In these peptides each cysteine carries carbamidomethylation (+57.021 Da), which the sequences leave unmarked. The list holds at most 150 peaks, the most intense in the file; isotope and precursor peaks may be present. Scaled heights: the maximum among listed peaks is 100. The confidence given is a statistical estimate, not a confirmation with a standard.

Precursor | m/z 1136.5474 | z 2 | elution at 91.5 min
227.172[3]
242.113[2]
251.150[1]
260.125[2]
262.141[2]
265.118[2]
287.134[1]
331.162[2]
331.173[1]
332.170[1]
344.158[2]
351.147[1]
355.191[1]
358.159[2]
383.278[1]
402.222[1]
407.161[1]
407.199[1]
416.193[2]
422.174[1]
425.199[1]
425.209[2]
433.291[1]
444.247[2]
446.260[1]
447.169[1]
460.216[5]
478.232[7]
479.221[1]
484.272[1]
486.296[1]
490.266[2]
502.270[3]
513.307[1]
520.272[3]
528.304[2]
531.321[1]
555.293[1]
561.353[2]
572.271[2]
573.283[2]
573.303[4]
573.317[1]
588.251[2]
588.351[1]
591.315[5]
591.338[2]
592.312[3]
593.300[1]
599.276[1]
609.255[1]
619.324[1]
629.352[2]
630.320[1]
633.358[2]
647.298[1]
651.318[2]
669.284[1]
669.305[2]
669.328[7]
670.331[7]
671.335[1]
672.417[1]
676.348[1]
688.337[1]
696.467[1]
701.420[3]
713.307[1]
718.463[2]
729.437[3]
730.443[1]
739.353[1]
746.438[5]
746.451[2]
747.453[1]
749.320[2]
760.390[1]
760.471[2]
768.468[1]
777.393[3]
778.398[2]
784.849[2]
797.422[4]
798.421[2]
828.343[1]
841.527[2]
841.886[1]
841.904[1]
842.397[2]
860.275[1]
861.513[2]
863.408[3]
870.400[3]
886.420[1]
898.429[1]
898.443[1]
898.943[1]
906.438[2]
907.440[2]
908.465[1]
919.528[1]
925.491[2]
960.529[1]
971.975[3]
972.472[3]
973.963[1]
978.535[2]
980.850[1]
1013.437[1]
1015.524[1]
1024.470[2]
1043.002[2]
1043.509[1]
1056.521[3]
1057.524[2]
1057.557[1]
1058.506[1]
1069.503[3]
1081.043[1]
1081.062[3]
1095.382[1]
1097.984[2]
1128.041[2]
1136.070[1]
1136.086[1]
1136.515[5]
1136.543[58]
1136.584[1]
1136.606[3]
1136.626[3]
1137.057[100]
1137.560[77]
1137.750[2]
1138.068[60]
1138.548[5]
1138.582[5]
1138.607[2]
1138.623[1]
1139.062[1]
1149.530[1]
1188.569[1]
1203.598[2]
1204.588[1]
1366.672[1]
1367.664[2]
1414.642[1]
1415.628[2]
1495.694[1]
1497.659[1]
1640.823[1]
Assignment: TSAAFLWEYFMQKPFYDK (confident)
Mods: none
Bond coverage: 14 of 17
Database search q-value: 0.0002
Neutral mass: 2271.080 Da
Residues whose order the peaks leave open: T1-A3, D17-K18
Explained peaks: y2 at 262.141, y3 at 425.209, y4 at 572.271, y5 at 669.328, y6 at 797.422, y7 at 925.491, y8 at 1056.521, y9 at 1203.598, y11 at 1495.694, b3 at 260.125, b4 at 331.162, b5 at 478.232, b6 at 591.315, b7 at 777.393, b8 at 906.438, b9 at 1069.503, y3-H2O at 407.199, y5-H2O at 651.318, y7-NH3 at 908.465, y9-H2O++ at 593.300, y11-H2O++ at 739.353, b3-H2O at 242.113, b5-H2O at 460.216, b6-H2O at 573.303, b14-H2O++ at 841.904, b14-NH3++ at 842.397, precursor-NH3++ at 1128.041, precursor++ at 1136.543, y5 M+1 at 670.331, y5 M+2 at 671.335, b7 M+1 at 778.398, y6 M+1 at 798.421, b8 M+1 at 907.440, y8 M+1 at 1057.524

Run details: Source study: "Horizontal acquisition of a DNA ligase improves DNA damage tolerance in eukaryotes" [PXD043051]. Species: Adineta vaga. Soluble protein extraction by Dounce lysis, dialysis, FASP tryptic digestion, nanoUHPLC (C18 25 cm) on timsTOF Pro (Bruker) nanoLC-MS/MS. The sample: material: whole animal soluble protein extract. The protein sample was treated with trypsin for digestion. Instrument = timsTOF Pro.